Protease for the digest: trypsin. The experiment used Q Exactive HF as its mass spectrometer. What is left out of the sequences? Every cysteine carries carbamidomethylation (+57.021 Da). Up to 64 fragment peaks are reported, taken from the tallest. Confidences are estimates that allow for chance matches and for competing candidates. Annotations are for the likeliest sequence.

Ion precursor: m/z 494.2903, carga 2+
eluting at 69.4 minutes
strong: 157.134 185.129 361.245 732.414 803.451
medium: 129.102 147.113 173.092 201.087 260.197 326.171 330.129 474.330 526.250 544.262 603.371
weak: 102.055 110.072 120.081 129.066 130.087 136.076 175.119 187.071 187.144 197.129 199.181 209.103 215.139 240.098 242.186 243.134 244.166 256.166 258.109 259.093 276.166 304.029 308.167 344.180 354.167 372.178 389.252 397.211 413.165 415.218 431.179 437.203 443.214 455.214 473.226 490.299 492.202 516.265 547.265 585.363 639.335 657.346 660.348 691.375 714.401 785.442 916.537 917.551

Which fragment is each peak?
147.113 y1 +K
260.197 y2 +L
361.245 y3 +T
474.330 y4 +I
603.371 y5 +E
732.414 y6 +E
803.451 y7 +A
916.537 y8 +L
185.129 b2 +AL
256.166 b3 +A
129.102 y1-H2O
130.087 y1-NH3
242.186 y2-H2O
585.363 y5-H2O
714.401 y6-H2O
785.442 y7-H2O
157.134 a2
173.092 int AE-CO
187.144 int IT-CO
197.129 int IT-H2O
201.087 int AE
215.139 int IT
243.134 int EI
259.093 int EE
326.171 int EIT-H2O
330.129 int AEE
344.180 int EIT
354.167 int EEI-H2O
372.178 int EEI
443.214 int LAEE
473.226 int EEIT
102.055 imm. E

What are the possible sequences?
ALAEEITLK - firm, 99%